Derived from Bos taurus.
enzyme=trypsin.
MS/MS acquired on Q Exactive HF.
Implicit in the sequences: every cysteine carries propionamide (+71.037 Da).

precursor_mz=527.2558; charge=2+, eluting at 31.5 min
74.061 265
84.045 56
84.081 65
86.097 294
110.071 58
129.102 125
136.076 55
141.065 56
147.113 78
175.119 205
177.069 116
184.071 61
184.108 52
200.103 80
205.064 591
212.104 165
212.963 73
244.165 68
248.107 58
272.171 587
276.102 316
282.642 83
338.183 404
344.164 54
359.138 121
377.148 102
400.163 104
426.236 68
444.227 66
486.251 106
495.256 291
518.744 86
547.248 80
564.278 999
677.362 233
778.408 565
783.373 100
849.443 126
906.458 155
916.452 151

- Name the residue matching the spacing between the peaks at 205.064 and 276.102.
  The gap equals 71.038 and corresponds to alanine (A), which has a residue mass of 71.037.

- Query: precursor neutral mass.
  Subtract 1.00728 from the m/z and multiply the result by 2: 1052.497 Da.

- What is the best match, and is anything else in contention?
  1. M(+15.99)GATLPEYR - 0.99

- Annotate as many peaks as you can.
  564.278	y4
205.064	b2
778.408	y6
338.183	y2
276.102	b3
86.097	imm. L/I
495.256	prec-CH4SO 2+
74.061	imm. T
677.362	y5
175.119	y1
212.104	b3-CH4SO
849.443	y7
359.138	b4-H2O
177.069	a2
377.148	b4
518.744	prec-NH3 2+
282.642	y4 2+
547.248	y4-NH3
426.236	b5-CH4SO
248.107	a3
141.065	b2-CH4SO
84.045	imm. E-H2O
136.076	imm. Y

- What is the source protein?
  Glycine N-phenylacetyltransferase (O77512), residues 229 to 237; it is shared, with other genes numbering 2.

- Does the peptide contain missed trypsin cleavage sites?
  No site was missed.

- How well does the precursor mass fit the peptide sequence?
  m/z (calc) = 527.2553; error = +0.9 ppm.

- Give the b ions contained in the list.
  b2, b3 and b4.